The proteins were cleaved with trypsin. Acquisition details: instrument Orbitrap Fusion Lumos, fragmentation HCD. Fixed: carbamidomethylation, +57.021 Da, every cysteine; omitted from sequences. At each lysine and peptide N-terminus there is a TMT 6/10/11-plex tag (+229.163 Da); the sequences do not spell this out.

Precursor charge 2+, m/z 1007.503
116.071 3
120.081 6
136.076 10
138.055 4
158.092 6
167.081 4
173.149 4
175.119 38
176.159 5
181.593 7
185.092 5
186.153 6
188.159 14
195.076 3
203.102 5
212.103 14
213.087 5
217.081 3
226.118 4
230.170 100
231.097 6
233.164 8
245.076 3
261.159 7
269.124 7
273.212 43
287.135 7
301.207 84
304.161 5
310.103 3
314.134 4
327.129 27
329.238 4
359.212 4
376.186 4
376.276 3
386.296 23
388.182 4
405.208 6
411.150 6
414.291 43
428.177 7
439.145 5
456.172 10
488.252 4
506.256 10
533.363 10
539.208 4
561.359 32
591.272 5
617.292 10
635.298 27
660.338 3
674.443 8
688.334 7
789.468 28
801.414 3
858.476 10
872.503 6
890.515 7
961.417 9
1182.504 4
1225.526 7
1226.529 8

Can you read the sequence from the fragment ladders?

Converting the precursor at m/z 1007.503 (2+) to neutral mass gives 2012.991 Da.

Reading from the C-terminal end, the y series starts at water plus a proton (19.018):
y1 175.119: +156.101 = R
y2 304.161: +129.042 = E
y3 405.208: +101.047 = T
y4 506.256: +101.048 = T
y5 635.298: +129.042 = E
y ion 961.417: +326.119 = possibly Y + Y
y ion 1225.526: +264.109 = a gap (could be T + Y, in either order)
MH+ minus the last y ion: 788.47 = a gap, left open

The b ions, taken from the N-terminus, build up from a proton (1.007):
b1 301.207: +300.200 = A with the terminal +229.16
b2 414.291: +113.084 = L/I
b3 561.359: +147.068 = F
b4 674.443: +113.084 = L/I
b5 789.468: +115.025 = D
b6 890.515: +101.047 = T

From b 890.515, y 961.417 and the neutral mass: 163.07 = Y

Putting the steps together: ALFLDTY[326.119]ETTER. This is not a full sequence. L is written for L/I.

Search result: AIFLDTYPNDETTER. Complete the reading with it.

326.119 Da is PND, whose residues add up to 326.123.
Total: 2012.989 Da calculated, 2012.991 Da from the precursor.

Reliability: confident, 99%
Marked peaks:
| m/z | ion |
|---|---|
| 120.081 | imm(F) |
| 136.076 | imm(Y) |
| 158.092 | y1-NH3 |
| 175.119 | y1 |
| 185.092 | internal TT-H2O |
| 203.102 | internal TT |
| 212.103 | internal PN |
| 213.087 | internal ET-H2O |
| 217.081 | internal DT |
| 230.170 | intact tag |
| 231.097 | internal ET |
| 233.164 | internal IF-CO |
| 245.076 | internal DE |
| 261.159 | internal IF |
| 273.212 | a1 |
| 287.135 | y2-NH3 |
| 301.207 | b1 |
| 304.161 | y2 |
| 327.129 | internal PND |
| 376.186 | internal FLD |
| 386.296 | a2 |
| 388.182 | y3-NH3 |
| 405.208 | y3 |
| 414.291 | b2 |
| 456.172 | internal PNDE |
| 506.256 | y4 |
| 533.363 | a3 |
| 561.359 | b3 |
| 617.292 | y5-H2O |
| 635.298 | y5 |
| 674.443 | b4 |
| 789.468 | b5 |
| 872.503 | b6-H2O |
| 890.515 | b6 |
| 961.417 | y8 |
| 1225.526 | y10 |
| 1226.529 | y10 isotope |